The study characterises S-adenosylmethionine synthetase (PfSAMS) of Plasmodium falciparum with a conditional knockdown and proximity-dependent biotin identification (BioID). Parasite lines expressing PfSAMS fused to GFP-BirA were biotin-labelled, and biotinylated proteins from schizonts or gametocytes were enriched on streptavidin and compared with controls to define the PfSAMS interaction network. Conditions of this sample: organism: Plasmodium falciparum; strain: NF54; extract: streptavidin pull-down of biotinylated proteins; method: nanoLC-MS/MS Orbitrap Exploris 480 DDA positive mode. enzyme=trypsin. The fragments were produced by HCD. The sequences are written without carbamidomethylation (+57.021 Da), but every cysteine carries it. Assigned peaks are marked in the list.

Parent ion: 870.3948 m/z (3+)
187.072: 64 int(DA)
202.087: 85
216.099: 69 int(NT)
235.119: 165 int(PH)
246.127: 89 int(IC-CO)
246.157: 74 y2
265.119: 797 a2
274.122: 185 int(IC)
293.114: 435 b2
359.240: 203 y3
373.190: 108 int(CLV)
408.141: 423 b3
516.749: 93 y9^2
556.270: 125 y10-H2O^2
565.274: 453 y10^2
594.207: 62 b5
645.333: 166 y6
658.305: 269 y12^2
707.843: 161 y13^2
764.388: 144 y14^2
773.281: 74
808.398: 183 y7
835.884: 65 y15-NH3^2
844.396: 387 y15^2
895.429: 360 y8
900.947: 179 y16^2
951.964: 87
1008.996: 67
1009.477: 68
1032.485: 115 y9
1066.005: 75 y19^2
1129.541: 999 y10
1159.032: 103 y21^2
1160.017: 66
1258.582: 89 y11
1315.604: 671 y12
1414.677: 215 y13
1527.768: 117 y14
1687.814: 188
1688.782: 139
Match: YEDADNTICLVGEPHSYGNDIAR - 99%
PTMs: only the fixed ones
Calculated mass: 2608.1500 Da
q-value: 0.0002
Neutral mass: 2608.163 Da
Residues the ladder does not order: Y1-E2, N6-T7, G18-D20, A22-R23